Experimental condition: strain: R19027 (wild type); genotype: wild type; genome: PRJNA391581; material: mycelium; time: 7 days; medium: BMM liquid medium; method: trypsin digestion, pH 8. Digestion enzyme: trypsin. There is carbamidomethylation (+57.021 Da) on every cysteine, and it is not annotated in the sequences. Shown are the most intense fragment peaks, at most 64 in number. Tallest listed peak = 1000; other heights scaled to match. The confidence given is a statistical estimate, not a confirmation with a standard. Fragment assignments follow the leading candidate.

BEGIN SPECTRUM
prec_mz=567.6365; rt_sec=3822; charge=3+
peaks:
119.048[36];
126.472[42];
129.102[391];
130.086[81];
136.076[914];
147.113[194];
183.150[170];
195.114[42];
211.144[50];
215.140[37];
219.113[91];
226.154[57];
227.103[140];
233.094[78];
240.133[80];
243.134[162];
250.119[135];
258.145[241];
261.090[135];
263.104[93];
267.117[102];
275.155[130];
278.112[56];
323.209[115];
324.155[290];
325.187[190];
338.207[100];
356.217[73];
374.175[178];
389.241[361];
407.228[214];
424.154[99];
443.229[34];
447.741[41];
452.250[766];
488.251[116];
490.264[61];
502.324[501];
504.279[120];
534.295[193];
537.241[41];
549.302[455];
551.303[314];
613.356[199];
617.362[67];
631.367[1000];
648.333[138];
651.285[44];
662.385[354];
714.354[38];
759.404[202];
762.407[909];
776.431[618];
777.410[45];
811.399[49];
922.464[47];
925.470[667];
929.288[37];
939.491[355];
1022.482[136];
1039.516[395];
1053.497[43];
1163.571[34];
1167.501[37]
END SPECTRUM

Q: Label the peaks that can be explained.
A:
- 129.102: y1-H2O
- 130.086: y1-NH3
- 136.076: imm(Y)
- 147.113: y1
- 183.150: internal PL-CO
- 195.114: internal PP
- 211.144: internal PL
- 215.140: internal EL-CO
- 226.154: b2
- 227.103: internal PE
- 233.094: internal ME-CO
- 243.134: internal EL
- 250.119: internal NY-CO
- 258.145: y2-H2O
- 261.090: internal ME
- 275.155: b5^2
- 278.112: internal NY
- 323.209: b3
- 324.155: internal PPE
- 325.187: internal PLN
- 338.207: internal ELL-H2O
- 356.217: internal ELL
- 374.175: internal MEL
- 389.241: y3
- 424.154: internal YME
- 452.250: b4
- 488.251: internal PLNY
- 502.324: y4
- 534.295: internal PPEPL
- 537.241: internal YMEL
- 549.302: b5
- 613.356: y5-H2O
- 631.367: y5
- 648.333: internal PPEPLN
- 662.385: b6
- 759.404: b7-NH3
- 762.407: y6
- 776.431: b7
- 922.464: b8-NH3
- 925.470: y7
- 939.491: b8
- 1022.482: y8-NH3
- 1039.516: y8
- 1053.497: b9-NH3

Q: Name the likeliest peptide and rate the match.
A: KPPEPLNYMELLEK
P(correct): 99%

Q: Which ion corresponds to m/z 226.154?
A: m/z 226.154 represents b2, namely the first 2 residues (KP), charge 1+.

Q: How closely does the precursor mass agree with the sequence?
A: The computed m/z is 567.6358; the error is therefore +1.3 ppm.

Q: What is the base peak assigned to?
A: m/z 631.367 is identified as y5, representing the last 5 residues (ELLEK), charge 1+.

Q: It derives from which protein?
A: Ubiquitin-activating enzyme E1-like (SMACR_07257, A0A8S8ZMW9), residues 300 to 313.